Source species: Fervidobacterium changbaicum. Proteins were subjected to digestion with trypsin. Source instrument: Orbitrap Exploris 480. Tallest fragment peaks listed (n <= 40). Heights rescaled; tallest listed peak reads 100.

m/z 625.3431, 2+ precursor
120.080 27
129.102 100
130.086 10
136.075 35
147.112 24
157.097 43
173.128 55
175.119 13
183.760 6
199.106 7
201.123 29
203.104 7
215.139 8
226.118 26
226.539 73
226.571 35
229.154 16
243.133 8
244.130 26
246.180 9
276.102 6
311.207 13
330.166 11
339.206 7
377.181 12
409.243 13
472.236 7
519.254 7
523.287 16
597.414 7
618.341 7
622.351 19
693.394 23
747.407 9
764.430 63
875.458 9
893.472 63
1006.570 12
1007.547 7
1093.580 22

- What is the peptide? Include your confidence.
  GVSLEAAVNYVK, probability 99%

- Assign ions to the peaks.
  129.102 [a2] | 130.086 [y1-NH3] | 136.075 [Y immonium] | 147.112 [y1] | 157.097 [b2] | 173.128 [SL-CO internal] | 201.123 [SL internal] | 215.139 [LE-CO internal] | 226.118 [b3-H2O] | 229.154 [y2-NH3] | 243.133 [LE internal] | 244.130 [b3] | 246.180 [y2] | 330.166 [SLE internal] | 339.206 [b4-H2O] | 377.181 [VNY internal] | 409.243 [y3] | 523.287 [y4] | 622.351 [y5] | 693.394 [y6] | 747.407 [y7-NH3] | 764.430 [y7] | 875.458 [y8-H2O] | 893.472 [y8] | 1006.570 [y9] | 1093.580 [y10]